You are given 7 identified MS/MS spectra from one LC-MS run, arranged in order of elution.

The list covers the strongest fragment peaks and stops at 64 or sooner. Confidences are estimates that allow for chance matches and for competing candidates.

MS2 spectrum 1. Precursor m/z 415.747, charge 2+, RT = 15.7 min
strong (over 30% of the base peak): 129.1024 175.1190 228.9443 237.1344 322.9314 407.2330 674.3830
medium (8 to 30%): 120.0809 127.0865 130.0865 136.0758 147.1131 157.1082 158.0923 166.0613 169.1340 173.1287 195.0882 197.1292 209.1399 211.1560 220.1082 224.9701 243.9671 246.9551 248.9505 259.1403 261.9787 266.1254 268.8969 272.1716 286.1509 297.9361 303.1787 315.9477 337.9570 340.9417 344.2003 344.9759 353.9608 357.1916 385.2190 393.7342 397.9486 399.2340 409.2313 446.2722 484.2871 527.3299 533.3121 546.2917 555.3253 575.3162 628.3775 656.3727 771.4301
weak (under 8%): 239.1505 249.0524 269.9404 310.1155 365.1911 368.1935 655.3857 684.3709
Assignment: RVEVATR (very strong)
Interpreted peaks: 157.11 -> y1-H2O; 158.09 -> y1-NH3; 175.12 -> y1; 239.15 -> b2-NH3; 259.14 -> y2-NH3; 368.19 -> b3-NH3; 385.22 -> b3; 407.23 -> precursor-NH3^2; 446.27 -> y4; 484.29 -> b4; 527.33 -> a5; 555.33 -> b5; 575.32 -> y5; 628.38 -> a6; 656.37 -> b6; 674.38 -> y6

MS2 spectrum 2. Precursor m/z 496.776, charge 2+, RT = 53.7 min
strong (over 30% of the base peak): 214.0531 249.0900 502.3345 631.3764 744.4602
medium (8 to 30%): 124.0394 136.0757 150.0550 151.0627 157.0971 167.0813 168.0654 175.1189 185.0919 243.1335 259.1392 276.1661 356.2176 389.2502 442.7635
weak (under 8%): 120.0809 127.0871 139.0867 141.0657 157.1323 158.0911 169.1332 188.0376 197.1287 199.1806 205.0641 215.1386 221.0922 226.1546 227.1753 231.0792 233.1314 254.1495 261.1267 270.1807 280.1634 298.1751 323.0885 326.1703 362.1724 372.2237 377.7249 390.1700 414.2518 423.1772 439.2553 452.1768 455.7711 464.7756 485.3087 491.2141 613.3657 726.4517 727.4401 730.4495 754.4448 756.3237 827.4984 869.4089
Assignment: TM(ox)LELLTR (very strong)
Interpreted peaks: 158.09 -> y1-NH3; 175.12 -> y1; 185.09 -> b2-CH4SO; 197.13 -> int. LT-H2O; 199.18 -> int. LL-CO; 215.14 -> int. LT; 221.09 -> a2; 227.18 -> int. LL; 231.08 -> b2-H2O; 233.13 -> int. M(ox)L-CO; 243.13 -> int. LE; 249.09 -> b2; 259.14 -> y2-NH3; 261.13 -> int. M(ox)L; 276.17 -> y2; 298.18 -> b3-CH4SO; 356.22 -> int. LEL; 362.17 -> b3; 372.22 -> y3-NH3; 389.25 -> y3; 390.17 -> int. M(ox)LE; 464.78 -> precursor-CH4SO^2; 485.31 -> y4-NH3; 491.21 -> b4; 502.33 -> y4; 613.37 -> y5-H2O; 631.38 -> y5; 726.45 -> y6-H2O; 727.44 -> y6-NH3; 744.46 -> y6; 827.50 -> y7-CH4SO

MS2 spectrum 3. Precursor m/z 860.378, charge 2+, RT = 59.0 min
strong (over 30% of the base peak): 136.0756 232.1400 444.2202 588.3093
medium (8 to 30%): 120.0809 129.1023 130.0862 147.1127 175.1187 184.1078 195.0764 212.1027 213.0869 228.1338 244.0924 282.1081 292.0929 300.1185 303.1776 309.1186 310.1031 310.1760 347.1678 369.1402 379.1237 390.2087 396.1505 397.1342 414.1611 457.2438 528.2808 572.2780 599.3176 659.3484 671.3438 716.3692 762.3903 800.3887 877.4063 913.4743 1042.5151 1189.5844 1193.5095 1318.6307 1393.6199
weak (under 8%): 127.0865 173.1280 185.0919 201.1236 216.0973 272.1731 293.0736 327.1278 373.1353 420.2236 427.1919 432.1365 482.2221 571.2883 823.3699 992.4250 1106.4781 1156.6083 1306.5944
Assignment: NPDSISNDDYAAFYK (very strong)
Interpreted peaks: 120.08 -> Imm-F; 129.10 -> y1-H2O; 130.09 -> y1-NH3; 136.08 -> Imm-Y; 147.11 -> y1; 184.11 -> a2; 195.08 -> b2-NH3; 212.10 -> b2; 282.11 -> int. PDS-H2O; 300.12 -> int. PDS; 309.12 -> b3-H2O; 310.10 -> b3-NH3; 310.18 -> y2; 327.13 -> b3; 396.15 -> b4-H2O; 397.13 -> b4-NH3; 414.16 -> b4; 432.14 -> int. SNDD; 457.24 -> y3; 528.28 -> y4; 599.32 -> y5; 877.41 -> y7; 992.43 -> y8; 1106.48 -> y9; 1193.51 -> y10; 1306.59 -> y11; 1393.62 -> y12
Apparently also in the isolation window: GTNEEFEIEVQPDGR (2+, m/z 860.40): 175.12 -> y1; 232.14 -> y2; 347.17 -> y3; 444.22 -> y4; 572.28 -> y5; 671.34 -> y6; 800.39 -> y7; 913.47 -> y8; 1042.52 -> y9; 1189.58 -> y10; 1318.63 -> y11

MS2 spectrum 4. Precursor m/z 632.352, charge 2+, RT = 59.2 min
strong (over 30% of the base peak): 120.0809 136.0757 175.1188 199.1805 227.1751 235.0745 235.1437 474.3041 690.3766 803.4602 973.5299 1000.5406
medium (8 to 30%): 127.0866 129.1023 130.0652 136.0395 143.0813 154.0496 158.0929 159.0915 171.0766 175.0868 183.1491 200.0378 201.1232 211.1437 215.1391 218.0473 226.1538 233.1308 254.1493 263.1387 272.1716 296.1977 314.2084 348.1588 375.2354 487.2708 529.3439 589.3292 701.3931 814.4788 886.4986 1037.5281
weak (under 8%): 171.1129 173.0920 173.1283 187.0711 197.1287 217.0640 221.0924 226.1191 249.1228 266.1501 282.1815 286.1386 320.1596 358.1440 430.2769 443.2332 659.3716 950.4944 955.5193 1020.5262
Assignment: LLSM(ox)ITDVTVR (very strong)
Interpreted peaks: 158.09 -> y1-NH3; 175.12 -> y1; 199.18 -> a2; 227.18 -> b2; 296.20 -> b3-H2O; 314.21 -> b3; 348.16 -> int. LSM(ox); 375.24 -> y3; 443.23 -> b4-H2O; 474.30 -> y4; 589.33 -> y5; 690.38 -> y6; 803.46 -> y7; 886.50 -> y8-CH4SO; 950.49 -> y8; 973.53 -> y9-CH4SO; 1037.53 -> y9

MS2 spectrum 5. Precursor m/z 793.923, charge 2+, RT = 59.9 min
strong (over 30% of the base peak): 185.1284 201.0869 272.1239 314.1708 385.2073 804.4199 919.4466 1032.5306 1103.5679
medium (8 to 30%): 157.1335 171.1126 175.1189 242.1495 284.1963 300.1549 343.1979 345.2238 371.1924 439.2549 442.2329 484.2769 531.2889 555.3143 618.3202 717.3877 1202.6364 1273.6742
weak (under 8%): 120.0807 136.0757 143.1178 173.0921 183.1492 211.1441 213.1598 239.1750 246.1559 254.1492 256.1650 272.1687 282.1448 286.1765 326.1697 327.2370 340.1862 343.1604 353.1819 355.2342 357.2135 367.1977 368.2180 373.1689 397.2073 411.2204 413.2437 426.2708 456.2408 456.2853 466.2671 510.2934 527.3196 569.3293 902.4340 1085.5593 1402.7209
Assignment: LAEAVAIDSVSGEVAR (very strong)
Interpreted peaks: 143.12 -> int. AV-CO; 157.13 -> a2; 171.11 -> int. AV; 173.09 -> int. AE-CO; 175.12 -> y1; 185.13 -> b2; 201.09 -> int. AE; 242.15 -> int. AVA; 246.16 -> y2; 272.12 -> int. AEA; 282.14 -> int. EAV-H2O; 284.20 -> int. VAI; 286.18 -> a3; 300.15 -> int. EAV; 314.17 -> b3; 345.22 -> y3; 355.23 -> int. AVAI; 357.21 -> a4; 367.20 -> b4-H2O; 371.19 -> int. AEAV; 373.17 -> int. VSGE; 385.21 -> b4; 466.27 -> b5-H2O; 484.28 -> b5; 527.32 -> a6; 531.29 -> y5; 555.31 -> b6; 618.32 -> y6; 717.39 -> y7; 804.42 -> y8; 919.45 -> y9; 1032.53 -> y10; 1085.56 -> y11-H2O; 1103.57 -> y11; 1202.64 -> y12; 1273.67 -> y13; 1402.72 -> y14

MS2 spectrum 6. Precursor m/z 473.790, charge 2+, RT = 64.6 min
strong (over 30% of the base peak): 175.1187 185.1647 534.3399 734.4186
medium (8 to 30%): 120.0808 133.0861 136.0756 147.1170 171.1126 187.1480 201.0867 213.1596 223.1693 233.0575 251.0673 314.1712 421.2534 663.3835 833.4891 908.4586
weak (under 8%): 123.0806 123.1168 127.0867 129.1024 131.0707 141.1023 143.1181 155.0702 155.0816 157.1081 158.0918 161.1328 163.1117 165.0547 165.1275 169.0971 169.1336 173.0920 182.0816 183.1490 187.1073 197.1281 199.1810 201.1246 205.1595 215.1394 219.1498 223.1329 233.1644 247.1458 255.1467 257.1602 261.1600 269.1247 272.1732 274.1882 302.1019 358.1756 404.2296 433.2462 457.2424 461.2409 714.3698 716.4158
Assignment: LVAELFVR (very strong)
Interpreted peaks: 120.08 -> Imm-F; 143.12 -> int. VA-CO; 157.11 -> y1-H2O; 158.09 -> y1-NH3; 171.11 -> int. VA; 173.09 -> int. AE-CO; 175.12 -> y1; 185.16 -> a2; 201.09 -> int. AE; 213.16 -> b2; 219.15 -> int. FV-CO; 233.16 -> int. LF-CO; 247.15 -> int. FV; 257.16 -> y2-NH3; 261.16 -> int. LF; 274.19 -> y2; 314.17 -> int. AEL; 404.23 -> y3-NH3; 421.25 -> y3; 461.24 -> int. AELF; 534.34 -> y4; 663.38 -> y5; 716.42 -> y6-H2O; 734.42 -> y6; 833.49 -> y7

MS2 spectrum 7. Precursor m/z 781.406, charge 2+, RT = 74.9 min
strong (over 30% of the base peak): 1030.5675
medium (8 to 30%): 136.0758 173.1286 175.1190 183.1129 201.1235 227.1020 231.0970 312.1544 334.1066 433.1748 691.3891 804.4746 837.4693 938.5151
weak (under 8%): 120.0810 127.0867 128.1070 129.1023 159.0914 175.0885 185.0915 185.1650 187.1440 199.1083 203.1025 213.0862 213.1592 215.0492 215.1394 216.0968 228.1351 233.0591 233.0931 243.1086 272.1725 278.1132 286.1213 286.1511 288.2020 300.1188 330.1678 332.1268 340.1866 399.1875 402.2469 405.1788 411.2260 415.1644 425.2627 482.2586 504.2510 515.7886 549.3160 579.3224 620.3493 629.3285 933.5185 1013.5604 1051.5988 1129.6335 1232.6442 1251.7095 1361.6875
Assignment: VTECVPEIAAFVQR (strong)
Interpreted peaks: 120.08 -> Imm-F; 173.13 -> a2; 175.12 -> y1; 183.11 -> b2-H2O; 199.11 -> int. PE-CO; 201.12 -> b2; 203.10 -> int. TE-CO; 213.09 -> int. TE-H2O; 215.05 -> int. EC-H2O; 227.10 -> int. PE; 228.14 -> int. VQ; 231.10 -> int. TE; 233.06 -> int. EC; 286.15 -> y2-NH3; 312.15 -> b3-H2O; 330.17 -> b3; 332.13 -> int. ECV; 334.11 -> int. TEC; 340.19 -> int. PEI; 402.25 -> y3; 405.18 -> a4; 411.23 -> int. PEIA; 415.16 -> b4-H2O; 433.17 -> b4; 482.26 -> int. PEIAA; 515.79 -> y9^2; 549.32 -> y4; 620.35 -> y5; 629.33 -> int. PEIAAF; 691.39 -> y6; 804.47 -> y7; 933.52 -> y8; 1030.57 -> y9; 1129.63 -> y10; 1232.64 -> y11; 1361.69 -> y12

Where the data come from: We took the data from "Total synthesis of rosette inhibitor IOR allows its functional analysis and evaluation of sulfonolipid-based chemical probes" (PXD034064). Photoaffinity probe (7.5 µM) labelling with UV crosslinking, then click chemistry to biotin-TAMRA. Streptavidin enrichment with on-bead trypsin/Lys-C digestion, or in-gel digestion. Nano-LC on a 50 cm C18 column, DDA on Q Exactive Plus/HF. Digestion enzyme: trypsin.